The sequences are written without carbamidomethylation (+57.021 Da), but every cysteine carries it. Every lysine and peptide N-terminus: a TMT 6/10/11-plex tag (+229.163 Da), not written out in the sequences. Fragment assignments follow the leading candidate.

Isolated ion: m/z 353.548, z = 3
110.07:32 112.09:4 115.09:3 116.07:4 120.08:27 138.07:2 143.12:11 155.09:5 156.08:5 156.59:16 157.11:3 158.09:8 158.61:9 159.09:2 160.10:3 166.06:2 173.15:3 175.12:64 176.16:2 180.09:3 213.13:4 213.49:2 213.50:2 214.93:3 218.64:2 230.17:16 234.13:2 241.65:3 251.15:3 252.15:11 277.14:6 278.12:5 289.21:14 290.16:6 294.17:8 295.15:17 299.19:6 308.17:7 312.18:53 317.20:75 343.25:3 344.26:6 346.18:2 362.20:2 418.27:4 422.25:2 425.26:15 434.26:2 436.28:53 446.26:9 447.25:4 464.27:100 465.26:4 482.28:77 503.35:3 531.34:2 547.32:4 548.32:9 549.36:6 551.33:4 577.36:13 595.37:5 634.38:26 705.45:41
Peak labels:
175.12	y1 +R
312.18	y2 +H
156.59	y2++
425.26	y3 +I
213.13	y3++
482.28	y4 +G
241.65	y4++
595.37	y5 +L
317.20	b1 +S
464.27	b2 +F
577.36	b3 +L
634.38	b4 +G
157.11	y1-H2O
158.09	y1-NH3
294.17	y2-H2O
295.15	y2-NH3
465.26	y4-NH3
446.26	b2-H2O
289.21	a1
436.28	a2
549.36	a3
251.15	internal-IH
308.17	internal-GIH
110.07	immonium H
112.09	immonium R-NH3
120.08	immonium F
230.17	whole tag
Match: SFLGIHR, almost certain
Mods: only the fixed ones
Molecular formula: C46[13C]4H80N13[15N]O11
Calculated mass: 1057.6236 Da
Share of listed intensity explained: 78%
Bond coverage: 6 of 6
Organism: Homo sapiens

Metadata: The sample originates from Homo sapiens. Sample conditions: material: esophageal biopsy; multiplexed: Barrett's esophagus, paired adjacent normal and non-Barrett's control biopsies. Proteolytic enzyme: trypsin. The mass spectrometer used for acquisition was Q Exactive HF-X. The software merged each recognised isotope cluster into one peak at charge 1.